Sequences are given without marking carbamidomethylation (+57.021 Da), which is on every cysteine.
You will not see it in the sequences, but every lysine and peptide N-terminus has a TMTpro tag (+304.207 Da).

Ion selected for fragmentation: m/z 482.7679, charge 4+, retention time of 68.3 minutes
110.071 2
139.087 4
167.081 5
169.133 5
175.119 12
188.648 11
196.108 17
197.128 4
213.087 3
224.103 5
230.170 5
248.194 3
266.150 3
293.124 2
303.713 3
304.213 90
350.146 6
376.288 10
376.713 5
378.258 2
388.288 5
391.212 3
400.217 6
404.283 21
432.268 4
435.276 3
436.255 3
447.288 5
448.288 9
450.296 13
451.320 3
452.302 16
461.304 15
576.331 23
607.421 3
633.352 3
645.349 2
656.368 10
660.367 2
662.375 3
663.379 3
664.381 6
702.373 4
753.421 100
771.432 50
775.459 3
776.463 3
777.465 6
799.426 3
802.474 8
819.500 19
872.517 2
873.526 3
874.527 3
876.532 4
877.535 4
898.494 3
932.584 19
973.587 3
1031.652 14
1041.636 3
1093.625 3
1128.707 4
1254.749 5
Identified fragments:
m/z 175.119: y1+
m/z 607.421: y2+
m/z 304.213: y2++
m/z 819.500: y4+
m/z 932.584: y5+
m/z 1031.652: y6+
m/z 1128.707: y7+
m/z 404.283: b1+
m/z 461.304: b2+
m/z 576.331: b3+
m/z 633.352: b4+
m/z 802.474: y4-NH3+
m/z 1254.749: y9-H3PO4+
m/z 702.373: b5-H3PO4+
m/z 799.426: b6-H3PO4+
m/z 898.494: b7-H3PO4+
m/z 376.288: a1+
m/z 169.133: int PV-CO
m/z 197.128: int PV
m/z 213.087: int PD
Top candidate: VGDGS(+79.97)PVLPDKR, 99%
Mods: phosphorylation on S5 | Explained intensity: 43% | Bond coverage: 10 of 11 | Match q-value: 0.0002 | Source protein: ADP-ribosylation factor-like protein 6-interacting protein 6 (Arl6ip6, Q8BH07) | Residues: 76-87 | Organism: Mus musculus | Residues whose order the peaks leave open: P9-D10

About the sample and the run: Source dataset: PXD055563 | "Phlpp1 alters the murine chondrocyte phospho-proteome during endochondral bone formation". The sample derives from Mus musculus. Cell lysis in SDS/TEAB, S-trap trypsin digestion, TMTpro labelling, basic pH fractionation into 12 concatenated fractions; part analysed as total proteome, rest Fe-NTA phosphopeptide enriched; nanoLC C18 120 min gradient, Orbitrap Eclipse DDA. Conditions of this sample: material: chondrocytes; extract: phosphopeptide enriched (Fe-NTA); fraction: 10. Digestion enzyme: trypsin.